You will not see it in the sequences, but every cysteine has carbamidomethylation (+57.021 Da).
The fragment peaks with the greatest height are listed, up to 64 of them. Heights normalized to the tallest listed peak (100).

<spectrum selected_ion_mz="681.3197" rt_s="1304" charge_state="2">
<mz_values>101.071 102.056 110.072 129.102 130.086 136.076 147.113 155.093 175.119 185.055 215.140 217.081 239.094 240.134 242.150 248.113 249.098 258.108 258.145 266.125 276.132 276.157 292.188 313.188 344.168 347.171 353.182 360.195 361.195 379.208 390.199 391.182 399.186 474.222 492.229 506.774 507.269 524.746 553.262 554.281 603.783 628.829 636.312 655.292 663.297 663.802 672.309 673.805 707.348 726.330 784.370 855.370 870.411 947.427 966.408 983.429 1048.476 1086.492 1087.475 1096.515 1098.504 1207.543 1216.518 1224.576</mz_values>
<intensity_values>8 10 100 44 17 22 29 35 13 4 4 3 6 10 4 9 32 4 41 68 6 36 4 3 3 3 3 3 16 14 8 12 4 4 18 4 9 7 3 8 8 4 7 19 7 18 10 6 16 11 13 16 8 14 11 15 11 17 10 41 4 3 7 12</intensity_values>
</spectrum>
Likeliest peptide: HQIQEAYTDEK (confidence 0.99)
Mods: none
Monoisotopic mass: 1360.6259 Da
Intensity explained: 76%
Protein: Flagellar C1a complex subunit C1a-32 (GL50803_0013262, A8BQY8)
Organism: Giardia intestinalis
Observed mass: 1360.625 Da
Order taken from the database: none
Annotated peaks:
147.113 → y1
276.157 → y2
391.182 → y3
492.229 → y4
655.292 → y5
726.330 → y6
855.370 → y7
983.429 → y8
1096.515 → y9
1224.576 → y10
266.125 → b2
379.208 → b3
507.269 → b4
636.312 → b5
707.348 → b6
870.411 → b7
1086.492 → b9
129.102 → y1-H2O
130.086 → y1-NH3
258.145 → y2-H2O
474.222 → y4-H2O
966.408 → y8-NH3
1207.543 → y10-NH3
603.783 → y10-H2O^2
248.113 → b2-H2O
249.098 → b2-NH3
361.195 → b3-H2O
672.309 → parent-H2O^2
217.081 → int(TD)
242.150 → int(QI)
258.108 → int(QE)
101.071 → imm(Q)
102.056 → imm(E)
110.072 → imm(H)
136.076 → imm(Y)

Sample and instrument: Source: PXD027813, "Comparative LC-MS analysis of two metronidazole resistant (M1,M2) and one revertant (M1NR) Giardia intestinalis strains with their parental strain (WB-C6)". The sample was obtained from Giardia lamblia ATCC 50803. Enzyme: trypsin. Which instrument and fragmentation? Q Exactive Plus and HCD.